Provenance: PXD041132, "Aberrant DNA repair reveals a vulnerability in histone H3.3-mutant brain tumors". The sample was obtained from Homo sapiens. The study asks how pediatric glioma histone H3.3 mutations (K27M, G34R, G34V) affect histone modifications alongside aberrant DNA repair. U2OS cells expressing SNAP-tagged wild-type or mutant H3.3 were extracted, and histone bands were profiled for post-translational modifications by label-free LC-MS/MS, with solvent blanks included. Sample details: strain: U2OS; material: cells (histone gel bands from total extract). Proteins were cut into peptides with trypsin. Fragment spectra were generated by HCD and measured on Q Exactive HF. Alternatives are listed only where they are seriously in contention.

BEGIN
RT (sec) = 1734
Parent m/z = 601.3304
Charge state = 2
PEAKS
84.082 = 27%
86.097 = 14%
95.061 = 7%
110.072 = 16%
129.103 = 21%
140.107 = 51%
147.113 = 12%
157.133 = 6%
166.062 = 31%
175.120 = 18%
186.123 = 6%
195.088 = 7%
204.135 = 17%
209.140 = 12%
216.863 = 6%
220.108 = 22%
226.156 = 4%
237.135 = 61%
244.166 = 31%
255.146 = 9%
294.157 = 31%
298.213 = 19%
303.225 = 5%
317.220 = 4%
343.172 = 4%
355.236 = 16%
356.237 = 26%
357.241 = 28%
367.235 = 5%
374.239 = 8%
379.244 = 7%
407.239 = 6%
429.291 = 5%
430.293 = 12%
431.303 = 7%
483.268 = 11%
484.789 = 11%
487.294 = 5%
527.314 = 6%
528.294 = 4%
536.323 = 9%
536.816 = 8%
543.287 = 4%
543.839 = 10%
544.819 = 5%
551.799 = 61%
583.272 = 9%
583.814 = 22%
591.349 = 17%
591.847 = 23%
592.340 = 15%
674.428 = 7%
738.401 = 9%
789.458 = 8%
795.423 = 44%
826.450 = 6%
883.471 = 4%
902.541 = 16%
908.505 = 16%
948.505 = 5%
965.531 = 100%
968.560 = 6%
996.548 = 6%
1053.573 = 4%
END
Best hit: VHGIGGGHK[Propionyl]QR
P(correct): 90%
Chemical formula: C51H84N20O14
Matched intensity: 42%
Protein's organism: Homo sapiens
Neutral mass: 1200.646 Da
Residues the ladder does not order: G6-H8, K9-Q10
Assigned peaks: {"965.531": "y(9)", "551.799": "y(10)(2+)", "237.135": "b(2)", "795.423": "y(7)", "294.157": "b(3)", "175.120": "y(1)", "110.072": "Imm-H", "908.505": "y(8)", "86.097": "Imm-L/I", "209.140": "a(2)", "483.268": "y(9)(2+)", "738.401": "y(6)", "195.088": "int(HG)", "379.244": "a(4)", "407.239": "b(4)", "948.505": "y(9)-NH3", "487.294": "y(3)", "543.287": "y(10)-NH3(2+)"}